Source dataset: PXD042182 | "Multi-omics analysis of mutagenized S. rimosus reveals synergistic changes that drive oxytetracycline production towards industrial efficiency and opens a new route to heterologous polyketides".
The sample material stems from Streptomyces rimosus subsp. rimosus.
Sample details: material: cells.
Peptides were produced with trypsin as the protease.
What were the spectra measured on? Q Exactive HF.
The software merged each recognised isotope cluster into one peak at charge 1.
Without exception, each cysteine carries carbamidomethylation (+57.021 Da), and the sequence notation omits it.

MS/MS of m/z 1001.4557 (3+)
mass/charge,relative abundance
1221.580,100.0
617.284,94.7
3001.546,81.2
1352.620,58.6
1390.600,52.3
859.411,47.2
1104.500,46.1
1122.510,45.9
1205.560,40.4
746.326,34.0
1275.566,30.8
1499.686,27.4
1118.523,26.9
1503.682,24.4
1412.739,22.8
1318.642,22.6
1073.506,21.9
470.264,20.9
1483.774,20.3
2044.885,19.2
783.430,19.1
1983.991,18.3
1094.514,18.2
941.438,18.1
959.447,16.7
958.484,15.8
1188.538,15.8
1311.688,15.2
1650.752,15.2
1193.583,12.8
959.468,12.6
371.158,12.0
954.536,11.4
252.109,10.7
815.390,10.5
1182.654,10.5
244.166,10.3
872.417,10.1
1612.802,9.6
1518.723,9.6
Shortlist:
#1 NHGVQHAAGSYVMFLDSDDVLEPNACR (confidence 99%)
PTMs: only the fixed ones; Chemical formula: C127H192N38O43S2; Theoretical neutral mass: 3001.3447 Da; Mass error: +0.2 ppm; Share of listed intensity explained: 67%; Cleavages seen: 16 of 26; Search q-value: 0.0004; Species: Streptomyces rimosus; Observed mass: 3001.345 Da; Stretches of unproven order: N1-H2, G3-A8, P23-R27
Fragment assignments: {"y5+": 617.28, "y6+": 746.33, "y7+": 859.41, "y8+": 958.48, "y9+": 1073.51, "y10+": 1188.54, "y11+": 1275.57, "y12+": 1390.60, "y13+": 1503.68, "y14+": 1650.75, "b2+": 252.11, "b8+": 815.39, "b9+": 872.42, "b10+": 959.45, "b11+": 1122.51, "b12+": 1221.58, "b13+": 1352.62, "b14+": 1499.69, "b19+": 2044.89, "b10-H2O+": 941.44, "b11-H2O+": 1104.50, "a11+": 1094.51, "a12+": 1193.58}